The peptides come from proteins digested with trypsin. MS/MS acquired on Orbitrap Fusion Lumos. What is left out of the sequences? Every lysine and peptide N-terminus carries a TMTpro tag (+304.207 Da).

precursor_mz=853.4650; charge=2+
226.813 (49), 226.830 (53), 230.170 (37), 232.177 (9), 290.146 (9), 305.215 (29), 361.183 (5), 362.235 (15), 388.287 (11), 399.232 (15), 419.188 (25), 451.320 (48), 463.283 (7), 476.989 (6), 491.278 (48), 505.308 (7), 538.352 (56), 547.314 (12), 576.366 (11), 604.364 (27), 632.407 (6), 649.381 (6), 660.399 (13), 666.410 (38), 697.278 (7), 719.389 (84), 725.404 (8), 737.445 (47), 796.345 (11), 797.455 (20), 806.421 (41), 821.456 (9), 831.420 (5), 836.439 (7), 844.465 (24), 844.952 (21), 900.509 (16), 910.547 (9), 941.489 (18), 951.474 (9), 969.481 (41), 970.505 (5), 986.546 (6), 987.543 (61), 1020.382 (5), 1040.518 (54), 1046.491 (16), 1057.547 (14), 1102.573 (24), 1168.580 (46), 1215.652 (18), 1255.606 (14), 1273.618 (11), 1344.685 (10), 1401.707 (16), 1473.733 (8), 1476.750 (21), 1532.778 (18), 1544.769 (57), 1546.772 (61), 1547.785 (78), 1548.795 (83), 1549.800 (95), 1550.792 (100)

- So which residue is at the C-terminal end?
  That is lysine (K).

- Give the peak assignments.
  m/z 451.320: y1
m/z 538.352: y2
m/z 666.410: y3
m/z 737.445: y4
m/z 900.509: y5
m/z 987.543: y6
m/z 1102.573: y7
m/z 1215.652: y8
m/z 1344.685: y9
m/z 362.235: b1
m/z 491.278: b2
m/z 604.364: b3
m/z 719.389: b4
m/z 806.421: b5
m/z 969.481: b6
m/z 1040.518: b7
m/z 1168.580: b8
m/z 1255.606: b9
m/z 649.381: y3-NH3
m/z 951.474: b6-H2O
m/z 463.283: a2
m/z 576.366: a3
m/z 941.489: a6
m/z 844.465: precursor-H2O^2
m/z 844.952: precursor-NH3^2
m/z 305.215: whole tag

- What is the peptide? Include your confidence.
  GEIDSYAQSK (high, 99%)

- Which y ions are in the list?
  y1, y2, y3, y4, y5, y6, y7, y8 and y9.

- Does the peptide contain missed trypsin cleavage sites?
  No missed cleavages.

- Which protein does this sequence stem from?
  Iron-sulfur cluster carrier protein (mrp, Q6MNU8), residues 207 to 216.